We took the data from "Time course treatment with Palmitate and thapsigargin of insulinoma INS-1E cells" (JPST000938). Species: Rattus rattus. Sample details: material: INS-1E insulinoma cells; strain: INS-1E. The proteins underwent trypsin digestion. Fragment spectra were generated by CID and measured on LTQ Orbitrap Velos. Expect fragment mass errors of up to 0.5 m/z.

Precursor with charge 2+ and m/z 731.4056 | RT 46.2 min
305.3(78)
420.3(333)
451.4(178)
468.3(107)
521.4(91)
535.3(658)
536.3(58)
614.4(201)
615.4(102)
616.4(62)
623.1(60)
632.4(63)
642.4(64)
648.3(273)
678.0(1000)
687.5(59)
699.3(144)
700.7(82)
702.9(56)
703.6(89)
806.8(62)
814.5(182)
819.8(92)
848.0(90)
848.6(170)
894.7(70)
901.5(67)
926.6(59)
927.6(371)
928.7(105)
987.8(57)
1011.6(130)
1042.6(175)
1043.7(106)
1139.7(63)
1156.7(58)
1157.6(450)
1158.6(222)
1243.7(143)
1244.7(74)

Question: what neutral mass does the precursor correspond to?
Neutral mass: 1460.797 Da; formula: (m/z − 1.00728) × 2.

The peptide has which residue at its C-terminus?
Lysine, written K.

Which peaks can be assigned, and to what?
y1 +K[+304.2054] 451.4
y2 +Y 614.4
y4 +AE 814.5
y5 +I 927.6
y6 +D 1042.6
b1 +[+304.2054]-D 420.3
b2 +D 535.3
b3 +I 648.3
b5 +AE 848.6
b6 +Y 1011.6
b2 iso1 536.3
y2 iso1 615.4
y5 iso1 928.7
y6 iso1 1043.7

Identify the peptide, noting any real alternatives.
[+304.2054]-DDIAEYK[+304.2054]
Posterior probability: 0.95
Competing matches: none in contention

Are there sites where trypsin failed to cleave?
Zero missed sites.

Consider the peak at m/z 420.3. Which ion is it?
m/z 420.3 is identified as b1, representing the first residue (D), charge 1+.

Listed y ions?
y1, y2, y4, y5 and y6.